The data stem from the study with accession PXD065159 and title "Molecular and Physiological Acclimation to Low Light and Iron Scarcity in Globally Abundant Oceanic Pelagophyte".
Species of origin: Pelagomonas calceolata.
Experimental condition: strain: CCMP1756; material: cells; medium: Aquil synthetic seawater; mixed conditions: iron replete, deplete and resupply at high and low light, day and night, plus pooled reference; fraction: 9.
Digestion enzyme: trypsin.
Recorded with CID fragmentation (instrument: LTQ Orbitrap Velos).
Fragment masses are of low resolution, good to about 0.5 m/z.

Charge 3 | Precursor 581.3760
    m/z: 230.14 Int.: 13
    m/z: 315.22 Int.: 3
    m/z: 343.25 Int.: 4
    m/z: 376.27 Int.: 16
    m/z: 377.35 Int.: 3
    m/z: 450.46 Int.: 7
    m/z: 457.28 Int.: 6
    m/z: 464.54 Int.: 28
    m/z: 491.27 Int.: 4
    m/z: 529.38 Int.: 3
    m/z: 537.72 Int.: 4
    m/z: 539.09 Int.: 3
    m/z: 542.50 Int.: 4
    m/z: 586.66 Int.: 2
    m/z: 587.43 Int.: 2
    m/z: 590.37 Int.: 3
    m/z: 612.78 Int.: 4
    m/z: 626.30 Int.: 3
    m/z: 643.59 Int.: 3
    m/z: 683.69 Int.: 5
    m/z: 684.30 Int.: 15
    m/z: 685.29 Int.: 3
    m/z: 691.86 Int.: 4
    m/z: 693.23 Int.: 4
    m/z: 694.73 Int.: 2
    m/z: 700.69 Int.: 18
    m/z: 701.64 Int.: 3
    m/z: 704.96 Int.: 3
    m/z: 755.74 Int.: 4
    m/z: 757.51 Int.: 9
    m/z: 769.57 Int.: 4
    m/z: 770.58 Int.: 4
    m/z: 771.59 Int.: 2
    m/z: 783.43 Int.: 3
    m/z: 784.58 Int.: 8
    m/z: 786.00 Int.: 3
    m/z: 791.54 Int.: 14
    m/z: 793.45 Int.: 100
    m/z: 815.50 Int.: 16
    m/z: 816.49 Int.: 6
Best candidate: [+229.1629]-INIK[+229.1629]PQVDK[+229.1629]
Conf.: 99%
Mods: a TMT 6/10/11-plex tag on the N-terminus, a TMT 6/10/11-plex tag on K4 and a TMT 6/10/11-plex tag on K9; Elemental formula: C71[13C]12H143N16[15N]3O20; Monoisotopic mass: 1741.1070 Da; Explained intensity: 36%; Bond coverage: 6 of 8; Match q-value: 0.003; Organism: Pelagomonas calceolata; Precursor neutral mass: 1741.106 Da
Labelled peaks:
    m/z: 230.14 Int.: 13 (none)
    m/z: 315.22 Int.: 3 (a1)
    m/z: 343.25 Int.: 4 (b1)
    m/z: 376.27 Int.: 16 (y1)
    m/z: 377.35 Int.: 3 (y1 M+1)
    m/z: 450.46 Int.: 7 (none)
    m/z: 457.28 Int.: 6 (b2)
    m/z: 464.54 Int.: 28 (b4^2+)
    m/z: 491.27 Int.: 4 (y2)
    m/z: 529.38 Int.: 3 (none)
    m/z: 537.72 Int.: 4 (none)
    m/z: 539.09 Int.: 3 (none)
    m/z: 542.50 Int.: 4 (none)
    m/z: 586.66 Int.: 2 (none)
    m/z: 587.43 Int.: 2 (none)
    m/z: 590.37 Int.: 3 (y3)
    m/z: 612.78 Int.: 4 (none)
    m/z: 626.30 Int.: 3 (none)
    m/z: 643.59 Int.: 3 (y7^2+)
    m/z: 683.69 Int.: 5 (none)
    m/z: 684.30 Int.: 15 (b8^2+)
    m/z: 685.29 Int.: 3 (none)
    m/z: 691.86 Int.: 4 (none)
    m/z: 693.23 Int.: 4 (none)
    m/z: 694.73 Int.: 2 (none)
    m/z: 700.69 Int.: 18 (y8^2+)
    m/z: 701.64 Int.: 3 (none)
    m/z: 704.96 Int.: 3 (none)
    m/z: 755.74 Int.: 4 (none)
    m/z: 757.51 Int.: 9 (none)
    m/z: 769.57 Int.: 4 (none)
    m/z: 770.58 Int.: 4 (none)
    m/z: 771.59 Int.: 2 (none)
    m/z: 783.43 Int.: 3 (none)
    m/z: 784.58 Int.: 8 (none)
    m/z: 786.00 Int.: 3 (none)
    m/z: 791.54 Int.: 14 (none)
    m/z: 793.45 Int.: 100 (none)
    m/z: 815.50 Int.: 16 (y5)
    m/z: 816.49 Int.: 6 (y5 M+1)